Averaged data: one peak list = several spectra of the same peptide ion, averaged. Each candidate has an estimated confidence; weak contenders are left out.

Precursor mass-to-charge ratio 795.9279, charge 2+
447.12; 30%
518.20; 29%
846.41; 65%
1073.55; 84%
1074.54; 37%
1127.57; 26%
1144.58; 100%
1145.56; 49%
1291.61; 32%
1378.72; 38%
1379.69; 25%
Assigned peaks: 846.41 [y8], 1073.55 [y10 +NL], 1144.58 [y11 +A], 1291.61 [y12 +F], 1378.72 [y13 +S], 447.12 [b4], 518.20 [b5 +A], 1127.57 [y11-NH3], 1074.54 [y10+i], 1145.56 [y11+i], 1379.69 [y13+i]
Peptide matches:
- [+42.0106]-AVSFANLNSEAGLKK (90%)
Elemental formula: C70H115N19O23
Backbone bonds with an ion: 5 of 14

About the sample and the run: Material from Zea mays was analysed. Ions fragmented via HCD. MS2 resolution: low (0.5 m/z tolerance).